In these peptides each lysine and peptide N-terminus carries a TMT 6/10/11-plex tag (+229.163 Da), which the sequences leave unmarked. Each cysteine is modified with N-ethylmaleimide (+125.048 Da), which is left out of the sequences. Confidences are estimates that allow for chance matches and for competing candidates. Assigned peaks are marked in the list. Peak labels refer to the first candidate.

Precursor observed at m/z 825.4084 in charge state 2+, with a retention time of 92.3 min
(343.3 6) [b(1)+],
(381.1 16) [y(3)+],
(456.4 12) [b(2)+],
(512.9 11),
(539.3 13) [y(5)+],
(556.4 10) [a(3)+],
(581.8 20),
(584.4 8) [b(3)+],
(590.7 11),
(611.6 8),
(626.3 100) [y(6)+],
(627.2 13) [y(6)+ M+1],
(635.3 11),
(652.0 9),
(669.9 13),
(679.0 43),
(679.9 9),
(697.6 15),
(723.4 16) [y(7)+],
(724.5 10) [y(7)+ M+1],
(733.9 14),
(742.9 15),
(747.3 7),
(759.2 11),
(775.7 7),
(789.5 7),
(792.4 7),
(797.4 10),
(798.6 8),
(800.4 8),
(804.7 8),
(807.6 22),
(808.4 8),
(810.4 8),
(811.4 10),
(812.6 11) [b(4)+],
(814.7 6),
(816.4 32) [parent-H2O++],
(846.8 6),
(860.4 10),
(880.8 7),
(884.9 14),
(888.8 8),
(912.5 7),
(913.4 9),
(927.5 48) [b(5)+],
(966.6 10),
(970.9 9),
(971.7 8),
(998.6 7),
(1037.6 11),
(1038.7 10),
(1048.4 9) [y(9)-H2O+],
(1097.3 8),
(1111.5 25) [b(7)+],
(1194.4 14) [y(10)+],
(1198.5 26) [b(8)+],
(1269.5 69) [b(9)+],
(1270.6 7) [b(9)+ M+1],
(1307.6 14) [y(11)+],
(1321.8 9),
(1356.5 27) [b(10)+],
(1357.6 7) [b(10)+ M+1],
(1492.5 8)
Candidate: LLQCDPSSASQF, confident, 99%
Mods: only the fixed ones
Chemical formula: C69[13C]4H113N16[15N]O24S
Theoretical neutral mass: 1648.7970 Da
Error: +3.2 ppm
Matched intensity: 52%
Cleavages seen: 10 of 11
Measured neutral mass: 1648.802 Da
Order not fixed by the main ion series: Q11-F12

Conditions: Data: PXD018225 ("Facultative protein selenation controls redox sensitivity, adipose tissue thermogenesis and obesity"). The analysed material came from Mus musculus. The sample was digested using trypsin. Data were collected with CID fragmentation on LTQ Orbitrap Velos. Fragment masses are of low resolution, good to about 0.5 m/z.